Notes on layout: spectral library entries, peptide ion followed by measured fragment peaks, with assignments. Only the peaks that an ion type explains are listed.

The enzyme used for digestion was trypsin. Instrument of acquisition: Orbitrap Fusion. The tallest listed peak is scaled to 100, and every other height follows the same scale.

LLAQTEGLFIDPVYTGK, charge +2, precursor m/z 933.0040
199.179(24) "a2"
200.102(11) "internal AQ"
204.133(11) "y2"
212.101(5) "internal QT-H2O"
213.086(7) "internal DP"
227.174(26) "b2"
230.113(5) "internal QT"
298.211(11) "b3"
305.181(24) "y3"
313.185(6) "internal LAQ"
426.273(6) "b4"
468.245(28) "y4"
527.318(5) "b5"
567.312(6) "y5"
638.351(5) "b6-H2O"
646.353(5) "y6-H2O"
664.365(100) "y6"
695.375(5) "b7-H2O"
713.380(7) "b7"
775.399(8) "y14-H2O++"
779.392(41) "y7"
808.454(6) "b8-H2O"
826.462(6) "b8"
892.474(30) "y8"
924.497(8) "p-NH3++"
973.523(7) "b9"
1039.542(61) "y9"
1152.632(14) "y10"
1209.647(51) "y11"
1320.675(6) "y12-H2O"
1338.690(24) "y12"
1439.734(31) "y13"
1638.843(9) "y15"
Est. probability: 99%

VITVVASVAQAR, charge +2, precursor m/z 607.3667
173.128(16) "internal TV-CO"
175.119(7) "y1"
185.164(55) "a2"
197.128(12) "internal IT-H2O"
201.123(19) "internal TV"
213.159(34) "b2"
215.139(10) "internal IT"
246.156(4) "y2"
270.181(4) "internal VVA"
296.197(31) "b3-H2O"
300.192(9) "internal TVV"
314.207(23) "b3"
371.229(4) "internal TVVA"
374.214(9) "y3"
385.281(6) "a4"
395.265(31) "b4-H2O"
413.276(16) "b4"
445.252(26) "y4"
494.334(5) "b5-H2O"
512.346(6) "b5"
544.319(14) "y5"
548.829(5) "y11-H2O++"
631.351(54) "y6"
702.388(100) "y7"
801.456(98) "y8"
900.524(25) "y9"
1001.570(68) "y10"
Est. probability: 99%

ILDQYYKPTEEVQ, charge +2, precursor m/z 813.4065
136.075(9) "imm Y"
147.076(100) "y1"
199.180(62) "a2"
227.175(36) "b2"
229.117(8) "y2-NH3"
244.092(21) "internal DQ"
246.144(42) "y2"
292.130(5) "internal QY"
342.202(21) "b3"
357.176(14) "y3-H2O"
407.156(15) "internal DQY"
457.192(20) "internal PTEE"
470.258(13) "b4"
520.240(15) "internal LDQY"
556.261(21) "internal PTEEV"
570.215(7) "internal DQYY"
605.327(12) "a5"
616.298(6) "b5-NH3"
633.324(19) "b5"
690.836(11) "b11++"
702.331(36) "y6"
748.352(15) "y12-NH3++"
796.380(18) "b6"
830.423(32) "y7"
924.479(7) "b7"
993.488(39) "y8"
1122.570(5) "b9"
1156.551(27) "y9"
1267.578(14) "y10-NH3"
1380.664(32) "b11"
1381.666(34) "b11 13C"
1399.633(18) "y11"
1479.732(18) "b12"
Est. probability: 99%

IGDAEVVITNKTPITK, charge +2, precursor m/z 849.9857
147.112(10) "y1"
201.086(6) "internal AE"
213.159(6) "internal VI"
230.149(8) "y2-H2O"
244.092(6) "internal GDA"
248.159(41) "y2"
286.138(23) "b3"
300.154(14) "internal AEV"
312.191(6) "internal TPI"
329.181(9) "a4"
357.177(15) "b4"
373.135(20) "internal GDAE"
399.223(6) "internal AEVV"
415.181(6) "internal DAEV"
458.226(10) "a5"
458.296(75) "y4"
468.207(7) "b5-H2O"
486.219(33) "b5"
557.294(12) "a6"
559.344(26) "y5"
567.276(9) "b6-H2O"
585.287(51) "b6"
607.378(8) "y11++"
656.365(10) "a7"
684.355(46) "b7"
707.418(22) "y13++"
764.934(9) "y14++"
765.435(9) "y14++ 13C"
793.441(16) "y15++"
797.437(30) "b8"
801.478(23) "y7"
840.975(23) "p-H2O++"
841.474(29) "p-NH3++"
885.512(6) "y8-NH3"
902.529(76) "y8"
1015.613(100) "y9"
1114.681(98) "y10"
1213.744(34) "y11"
1223.657(6) "b12-H2O"
1241.667(32) "b12"
1342.796(10) "y12"
1451.814(14) "b14"
Est. probability: 99%

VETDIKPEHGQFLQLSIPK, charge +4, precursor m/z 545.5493
201.123(42) "a2"
217.081(7) "internal TD"
226.154(18) "y2-H2O"
229.118(42) "b2"
244.165(100) "y2"
330.165(7) "b3"
357.250(7) "y3"
444.283(26) "y4"
445.195(12) "b4"
557.368(38) "y5"
617.809(29) "b11++"
651.028(16) "y17+++"
668.394(18) "y6-NH3"
685.426(35) "y6"
691.344(42) "b12++"
694.044(13) "y18+++"
738.895(11) "y13-NH3++"
747.410(25) "y13++"
811.458(9) "y14++"
811.922(19) "b14++"
945.581(10) "y8"
Est. probability: 99%

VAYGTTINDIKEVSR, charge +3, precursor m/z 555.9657
143.117(32) "a2"
171.112(24) "b2"
175.119(3) "y1"
207.112(6) "internal AY-CO"
221.091(5) "internal YG"
235.107(2) "internal AY"
262.151(4) "y2"
304.128(2) "internal YGT-H2O"
322.140(3) "internal YGT"
334.174(2) "b3"
361.219(6) "y3"
366.224(7) "y6++"
472.251(2) "y4-H2O"
480.759(8) "y8++"
490.262(13) "y4"
499.261(2) "y13+++"
537.300(9) "y9++"
578.821(2) "y10-H2O++"
587.824(26) "y10++"
618.355(15) "y5"
629.344(6) "y11-H2O++"
638.348(29) "y11++"
657.853(14) "y12-H2O++"
666.858(80) "y12++"
731.435(12) "y6"
739.384(18) "y13-H2O++"
748.389(100) "y13++"
774.902(8) "y14-H2O++"
783.907(35) "y14++"
846.465(11) "y7"
943.480(5) "y8-NH3"
960.506(39) "y8"
1073.589(12) "y9"
1174.635(6) "y10"
1332.703(3) "y12"
Est. probability: 99%